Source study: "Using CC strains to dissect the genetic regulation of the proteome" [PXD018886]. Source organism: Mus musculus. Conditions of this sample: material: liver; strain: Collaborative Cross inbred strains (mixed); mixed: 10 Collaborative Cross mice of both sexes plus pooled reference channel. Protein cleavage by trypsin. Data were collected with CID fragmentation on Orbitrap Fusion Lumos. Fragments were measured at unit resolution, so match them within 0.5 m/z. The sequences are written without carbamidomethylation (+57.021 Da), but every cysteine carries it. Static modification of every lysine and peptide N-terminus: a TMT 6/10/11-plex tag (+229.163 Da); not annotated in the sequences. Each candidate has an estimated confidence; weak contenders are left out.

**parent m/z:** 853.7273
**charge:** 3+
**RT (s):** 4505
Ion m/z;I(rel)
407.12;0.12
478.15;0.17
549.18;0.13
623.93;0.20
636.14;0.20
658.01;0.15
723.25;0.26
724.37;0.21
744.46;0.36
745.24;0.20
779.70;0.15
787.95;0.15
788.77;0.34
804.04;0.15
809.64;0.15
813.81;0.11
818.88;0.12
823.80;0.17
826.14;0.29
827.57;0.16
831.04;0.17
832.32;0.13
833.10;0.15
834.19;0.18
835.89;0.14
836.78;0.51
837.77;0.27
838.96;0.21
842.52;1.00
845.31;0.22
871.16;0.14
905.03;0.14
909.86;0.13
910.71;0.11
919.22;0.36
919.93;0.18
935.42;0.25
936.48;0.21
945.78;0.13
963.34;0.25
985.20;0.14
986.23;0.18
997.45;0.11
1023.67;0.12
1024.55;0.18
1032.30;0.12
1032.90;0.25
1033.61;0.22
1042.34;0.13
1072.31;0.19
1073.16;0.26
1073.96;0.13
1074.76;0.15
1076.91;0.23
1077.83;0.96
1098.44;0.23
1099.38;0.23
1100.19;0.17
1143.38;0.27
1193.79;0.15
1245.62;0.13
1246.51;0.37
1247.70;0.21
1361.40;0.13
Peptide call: ISFDNEYFNQSDFSSAAMTR (90%)
Mods: only the fixed ones
Molecular formula: C109[13C]4H164N27[15N]O38S
Calculated monoisotopic mass: 2558.1587 Da
Precursor mass error: +0.6 ppm
Bonds covered: 11 of 19
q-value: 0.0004
Protein's organism: Mus musculus
Residues whose order the peaks leave open: I1-E6, N9-Q10, M18-R20
Fragment ions: 407.12 (y3), 478.15 (y4), 549.18 (y5), 636.14 (y6), 723.25 (y7), 985.20 (y9), 1072.31 (y10), 658.01 (y12^2+), 935.42 (b6), 1098.44 (b7), 1245.62 (b8), 744.46 (b10^2+), 787.95 (b11^2+), 845.31 (b12^2+), 919.22 (b13^2+), 1076.91 (b17^2+)